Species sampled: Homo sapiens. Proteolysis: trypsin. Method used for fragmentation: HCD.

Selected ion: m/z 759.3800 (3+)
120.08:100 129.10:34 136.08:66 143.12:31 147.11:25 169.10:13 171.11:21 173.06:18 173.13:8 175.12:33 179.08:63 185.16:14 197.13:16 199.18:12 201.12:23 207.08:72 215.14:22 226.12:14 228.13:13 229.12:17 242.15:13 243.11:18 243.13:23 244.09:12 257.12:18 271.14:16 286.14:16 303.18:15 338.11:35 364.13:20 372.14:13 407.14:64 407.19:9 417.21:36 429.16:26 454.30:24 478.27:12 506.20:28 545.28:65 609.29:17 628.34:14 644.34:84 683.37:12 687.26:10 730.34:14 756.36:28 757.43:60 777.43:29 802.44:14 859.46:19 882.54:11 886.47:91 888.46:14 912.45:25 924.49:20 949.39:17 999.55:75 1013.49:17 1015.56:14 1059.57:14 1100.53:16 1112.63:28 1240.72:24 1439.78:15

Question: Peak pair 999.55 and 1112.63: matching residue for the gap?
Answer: The difference is 113.08, which corresponds to leucine or isoleucine (L/I), residue mass 113.08.

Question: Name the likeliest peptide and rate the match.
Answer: [+43.0058]-YMSVNQAAQQLLEIVQNQR - 99%

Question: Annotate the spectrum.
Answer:
136.08  imm Y
175.12  y1
179.08  a1
207.08  b1
215.14  int(LE-CO)
228.13  int(VQ)
242.15  int(QL)
243.11  int(NQ)
243.13  int(LE)
257.12  int(QQ)
271.14  int(QAA)
303.18  y2
338.11  b2
407.14  b3-H2O
417.21  y3
506.20  b4-H2O
545.28  y4
644.34  y5
757.43  y6
886.47  y7
999.55  y8
1112.63  y9
1439.78  y12